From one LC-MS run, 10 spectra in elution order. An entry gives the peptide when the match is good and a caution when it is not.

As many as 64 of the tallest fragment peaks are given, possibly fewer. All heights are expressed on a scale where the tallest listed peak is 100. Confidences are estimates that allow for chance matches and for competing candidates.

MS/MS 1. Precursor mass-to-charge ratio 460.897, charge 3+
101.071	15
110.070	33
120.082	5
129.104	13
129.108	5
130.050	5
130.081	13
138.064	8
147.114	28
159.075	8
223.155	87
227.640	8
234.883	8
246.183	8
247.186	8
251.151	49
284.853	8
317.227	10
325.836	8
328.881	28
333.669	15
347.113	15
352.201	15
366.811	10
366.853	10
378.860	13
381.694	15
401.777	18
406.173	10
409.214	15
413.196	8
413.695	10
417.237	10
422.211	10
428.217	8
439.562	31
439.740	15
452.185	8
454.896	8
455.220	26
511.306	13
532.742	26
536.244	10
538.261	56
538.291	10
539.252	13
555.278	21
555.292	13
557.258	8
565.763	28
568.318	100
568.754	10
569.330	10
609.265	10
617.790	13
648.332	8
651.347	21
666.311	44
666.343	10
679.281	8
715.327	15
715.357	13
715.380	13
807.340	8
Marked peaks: 147.114 is y1, 246.183 is y2, 227.640 is y4 2+, 511.306 is y5, 568.318 is y6, 715.357 is y7, 422.211 is y8 2+, 565.763 is y11 2+, 251.151 is b2, 352.201 is b3, 409.214 is b4, 538.261 is b5, 666.311 is b6, 333.669 is b6 2+, 532.742 is b10 2+, 617.790 is b12 2+, 129.104 is y1-H2O, 413.695 is y8-NH3 2+, 557.258 is y11-NH3 2+, 609.265 is b12-NH3 2+, 223.155 is a2, 439.562 is prec-CH4SO 3+, 454.896 is prec-H2O 3+, 455.220 is prec-NH3 3+, 159.075 is int(TG), 101.071 is Imm-Q, 110.070 is Imm-H
Ranking:
1. HITGEQM[Oxidation]GGHAVK | secure, 99%

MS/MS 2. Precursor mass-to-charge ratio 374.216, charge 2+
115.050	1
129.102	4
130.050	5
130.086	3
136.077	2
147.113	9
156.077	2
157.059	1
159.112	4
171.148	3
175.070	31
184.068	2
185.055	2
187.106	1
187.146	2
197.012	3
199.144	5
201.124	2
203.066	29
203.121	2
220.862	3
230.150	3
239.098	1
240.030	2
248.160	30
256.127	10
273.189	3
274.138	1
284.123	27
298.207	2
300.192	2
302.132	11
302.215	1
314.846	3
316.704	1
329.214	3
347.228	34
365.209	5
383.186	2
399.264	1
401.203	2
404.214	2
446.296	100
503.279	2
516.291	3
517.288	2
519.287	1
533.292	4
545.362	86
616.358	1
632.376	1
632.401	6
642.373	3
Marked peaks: 147.113 is y1, 248.160 is y2, 347.228 is y3, 446.296 is y4, 545.362 is y5, 273.189 is y5 2+, 632.401 is y6, 316.704 is y6 2+, 203.066 is b2, 302.132 is b3, 401.203 is b4, 129.102 is y1-H2O, 130.086 is y1-NH3, 230.150 is y2-H2O, 329.214 is y3-H2O, 185.055 is b2-H2O, 284.123 is b3-H2O, 383.186 is b4-H2O, 175.070 is a2, 274.138 is a3, 365.209 is prec-H2O 2+, 159.112 is int(SV-CO), 171.148 is int(VV-CO), 187.106 is int(SV), 199.144 is int(VV), 201.124 is int(VT), 300.192 is int(VVT)
Ranking:
1. DSVVVTK | secure, 99%

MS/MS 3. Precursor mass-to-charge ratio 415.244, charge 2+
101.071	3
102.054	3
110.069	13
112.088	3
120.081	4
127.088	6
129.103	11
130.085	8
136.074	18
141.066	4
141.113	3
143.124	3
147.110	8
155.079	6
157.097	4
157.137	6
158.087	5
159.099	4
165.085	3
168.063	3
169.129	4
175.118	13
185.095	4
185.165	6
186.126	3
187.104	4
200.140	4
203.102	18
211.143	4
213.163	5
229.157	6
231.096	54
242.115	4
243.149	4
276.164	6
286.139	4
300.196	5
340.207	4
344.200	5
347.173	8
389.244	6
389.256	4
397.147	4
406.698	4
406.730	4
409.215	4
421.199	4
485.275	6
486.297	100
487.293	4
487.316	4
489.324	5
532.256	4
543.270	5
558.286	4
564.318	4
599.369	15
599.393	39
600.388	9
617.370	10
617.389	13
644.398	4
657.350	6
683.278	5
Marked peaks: 175.118 is y1, 276.164 is y2, 389.256 is y3, 486.297 is y4, 599.393 is y5, 300.196 is y5 2+, 231.096 is b2, 203.102 is a2, 406.730 is prec-NH3 2+, 211.143 is int(LP), 102.054 is Imm-E
Ranking:
1. TELPITR | secure, 98%

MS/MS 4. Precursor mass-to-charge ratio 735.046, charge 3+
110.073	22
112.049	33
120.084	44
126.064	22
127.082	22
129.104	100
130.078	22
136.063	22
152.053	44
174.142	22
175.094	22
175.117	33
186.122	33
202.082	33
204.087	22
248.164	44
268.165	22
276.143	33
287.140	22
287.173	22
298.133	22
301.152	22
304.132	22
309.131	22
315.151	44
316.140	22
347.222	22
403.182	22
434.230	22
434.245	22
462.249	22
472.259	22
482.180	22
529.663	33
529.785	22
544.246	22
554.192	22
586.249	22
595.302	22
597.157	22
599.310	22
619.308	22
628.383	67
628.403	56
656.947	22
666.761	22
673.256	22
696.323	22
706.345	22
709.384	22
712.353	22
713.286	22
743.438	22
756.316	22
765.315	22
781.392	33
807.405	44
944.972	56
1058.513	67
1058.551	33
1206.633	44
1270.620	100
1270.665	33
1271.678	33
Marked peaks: 248.164 is y2, 628.403 is y6, 743.438 is y7, 1058.551 is y10, 529.785 is y10 2+, 1270.620 is y12, 807.405 is y16 2+, 944.972 is y18 2+, 129.104 is y1-H2O, 1206.633 is y12-CH4SO, 287.173 is a3
Ranking:
1. LSNFQGTGKPDPAM[Oxidation]DPALVTK | probable, 90%

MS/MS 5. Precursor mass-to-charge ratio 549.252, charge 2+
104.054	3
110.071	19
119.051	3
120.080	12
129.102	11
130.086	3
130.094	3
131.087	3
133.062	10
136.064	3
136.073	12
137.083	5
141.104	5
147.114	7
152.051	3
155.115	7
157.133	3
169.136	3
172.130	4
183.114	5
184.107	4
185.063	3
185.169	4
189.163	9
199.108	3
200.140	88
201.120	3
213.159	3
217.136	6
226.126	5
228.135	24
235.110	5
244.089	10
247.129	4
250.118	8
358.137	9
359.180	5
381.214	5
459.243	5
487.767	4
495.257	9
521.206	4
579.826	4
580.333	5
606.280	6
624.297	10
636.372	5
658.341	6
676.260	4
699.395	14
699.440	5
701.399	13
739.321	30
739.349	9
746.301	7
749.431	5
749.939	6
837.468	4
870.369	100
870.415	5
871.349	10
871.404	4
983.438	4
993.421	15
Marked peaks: 147.114 is y1, 381.214 is y3, 495.257 is y4, 624.297 is y5, 739.321 is y6, 870.369 is y7, 983.438 is y8, 228.135 is b2, 359.180 is b3, 129.102 is y1-H2O, 130.086 is y1-NH3, 606.280 is y5-H2O, 200.140 is a2, 235.110 is int(SF), 104.054 is Imm-M, 120.080 is Imm-F
Ranking:
1. NLMDENSFK | secure, 99%

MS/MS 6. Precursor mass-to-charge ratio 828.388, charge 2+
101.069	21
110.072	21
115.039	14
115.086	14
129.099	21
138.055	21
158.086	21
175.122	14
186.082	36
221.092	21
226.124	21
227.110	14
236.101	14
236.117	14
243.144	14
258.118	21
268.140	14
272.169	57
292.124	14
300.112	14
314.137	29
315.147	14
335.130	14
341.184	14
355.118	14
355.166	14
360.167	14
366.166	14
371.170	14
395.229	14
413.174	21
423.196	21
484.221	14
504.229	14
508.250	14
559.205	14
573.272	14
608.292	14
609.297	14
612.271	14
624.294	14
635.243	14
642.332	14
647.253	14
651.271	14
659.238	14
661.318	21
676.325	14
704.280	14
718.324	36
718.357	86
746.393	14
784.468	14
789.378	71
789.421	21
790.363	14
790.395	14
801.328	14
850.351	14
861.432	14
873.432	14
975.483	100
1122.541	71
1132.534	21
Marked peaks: 175.122 is y1, 272.169 is y2, 661.318 is y7, 718.357 is y8, 789.378 is y9, 975.483 is y10, 1122.541 is y11, 221.092 is b2, 292.124 is b3, 850.351 is b7-NH3, 315.147 is int(WAG), 371.170 is int(GANQ)
Ranking:
1. YGANQFWAGGGSSTPR | secure, 99%

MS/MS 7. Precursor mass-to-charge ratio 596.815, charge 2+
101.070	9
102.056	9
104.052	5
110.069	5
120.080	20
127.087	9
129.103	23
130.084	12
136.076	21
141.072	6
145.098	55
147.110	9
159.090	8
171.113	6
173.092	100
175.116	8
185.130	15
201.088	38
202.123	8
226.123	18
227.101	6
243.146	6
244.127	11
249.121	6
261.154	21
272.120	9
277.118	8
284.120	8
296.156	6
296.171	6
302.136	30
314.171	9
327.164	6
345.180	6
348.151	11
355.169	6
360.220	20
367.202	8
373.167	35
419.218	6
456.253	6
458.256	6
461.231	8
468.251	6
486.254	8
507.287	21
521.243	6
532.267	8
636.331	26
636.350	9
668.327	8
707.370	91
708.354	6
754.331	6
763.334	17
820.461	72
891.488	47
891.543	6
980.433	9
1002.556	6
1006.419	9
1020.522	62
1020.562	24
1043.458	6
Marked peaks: 147.110 is y1, 261.154 is y2, 360.220 is y3, 507.287 is y4, 636.331 is y5, 707.370 is y6, 820.461 is y7, 891.488 is y8, 1020.522 is y9, 173.092 is b2, 302.136 is b3, 373.167 is b4, 486.254 is b5, 129.103 is y1-H2O, 130.084 is y1-NH3, 243.146 is y2-H2O, 244.127 is y2-NH3, 345.180 is y6-H2O 2+, 284.120 is b3-H2O, 468.251 is b5-H2O, 668.327 is b7-H2O, 145.098 is a2, 458.256 is a5, 249.121 is int(EF-CO), 272.120 is int(AEA), 277.118 is int(EF), 314.171 is int(EAL), 348.151 is int(AEF), 102.056 is Imm-E, 120.080 is Imm-F
Ranking:
1. TAEALAEFVNK | secure, 99%

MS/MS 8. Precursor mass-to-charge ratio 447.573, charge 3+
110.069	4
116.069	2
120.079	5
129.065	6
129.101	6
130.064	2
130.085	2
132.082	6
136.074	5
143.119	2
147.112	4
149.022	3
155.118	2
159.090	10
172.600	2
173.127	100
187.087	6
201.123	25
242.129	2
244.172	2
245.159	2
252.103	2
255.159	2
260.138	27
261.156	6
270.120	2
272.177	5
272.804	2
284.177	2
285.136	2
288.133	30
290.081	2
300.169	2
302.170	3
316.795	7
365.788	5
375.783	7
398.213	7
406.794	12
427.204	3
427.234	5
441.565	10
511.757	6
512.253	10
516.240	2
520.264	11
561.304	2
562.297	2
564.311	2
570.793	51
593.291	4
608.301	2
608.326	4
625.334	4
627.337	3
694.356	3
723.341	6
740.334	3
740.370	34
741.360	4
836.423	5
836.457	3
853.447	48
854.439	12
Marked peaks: 147.112 is y1, 261.156 is y2, 398.213 is y3, 512.253 is y4, 625.334 is y5, 740.370 is y6, 853.447 is y7, 427.234 is y7 2+, 520.264 is y8 2+, 570.793 is y9 2+, 627.337 is y10 2+, 201.123 is b2, 302.170 is b3, 129.101 is y1-H2O, 130.085 is y1-NH3, 608.326 is y5-NH3, 723.341 is y6-NH3, 836.423 is y7-NH3, 511.757 is y8-NH3 2+, 173.127 is a2, 441.565 is prec-H2O 3+, 260.138 is int(TW-CO), 272.177 is int(WL-CO), 288.133 is int(TW), 300.169 is int(WL), 110.069 is Imm-H, 159.090 is Imm-W
Ranking:
1. SLTWLDLNHNK | secure, 99%

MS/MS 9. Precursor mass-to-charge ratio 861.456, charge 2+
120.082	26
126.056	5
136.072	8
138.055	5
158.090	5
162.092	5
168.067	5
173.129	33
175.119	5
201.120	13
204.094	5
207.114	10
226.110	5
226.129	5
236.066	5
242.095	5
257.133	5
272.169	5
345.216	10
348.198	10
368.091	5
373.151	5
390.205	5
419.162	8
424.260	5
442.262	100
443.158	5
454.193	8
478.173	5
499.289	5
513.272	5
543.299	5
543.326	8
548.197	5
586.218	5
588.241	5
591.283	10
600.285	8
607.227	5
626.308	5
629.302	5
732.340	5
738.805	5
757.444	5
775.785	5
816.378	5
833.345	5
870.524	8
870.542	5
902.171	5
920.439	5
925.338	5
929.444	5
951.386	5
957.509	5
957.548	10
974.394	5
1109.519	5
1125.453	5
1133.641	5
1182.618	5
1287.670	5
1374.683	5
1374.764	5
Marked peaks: 345.216 is y3, 442.262 is y4, 543.299 is y5, 757.444 is y7, 870.524 is y8, 957.548 is y9, 1287.670 is y12, 1374.683 is y13, 201.120 is b2, 348.198 is b3, 424.260 is y4-H2O, 1182.618 is y11-H2O, 173.129 is a2, 120.082 is Imm-F
Ranking:
1. SIFSSDQSLLTTPPTK | secure, 99%

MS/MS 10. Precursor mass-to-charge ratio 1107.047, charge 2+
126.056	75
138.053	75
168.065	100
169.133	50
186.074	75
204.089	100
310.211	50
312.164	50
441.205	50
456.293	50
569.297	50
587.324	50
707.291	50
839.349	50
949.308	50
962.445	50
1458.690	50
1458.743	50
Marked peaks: 456.293 is y4, 587.324 is y5, 962.445 is y8, 1458.690 is y12, 310.211 is b3-H2O
Ranking:
1. ITITDPNPNWVMEDMPIAR | uncertain, 60%

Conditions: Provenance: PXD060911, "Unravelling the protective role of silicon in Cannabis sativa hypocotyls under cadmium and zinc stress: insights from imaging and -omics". The biological material was derived from Cannabis sativa. The study asks how cadmium and zinc stress affect bast fibre formation in young hemp hypocotyls, and whether silicon protects against them. Plants were grown as control, silicon alone, cadmium, cadmium plus silicon, zinc, and zinc plus silicon, with 4 biological replicates each. Hypocotyl cell wall proteins were extracted in fractions and analysed by proteomics alongside microscopy. Sample conditions: material: hypocotyl; treatment: cadmium + silicon. The peptides come from proteins digested with trypsin. Which instrument and fragmentation? TripleTOF 6600 and CID.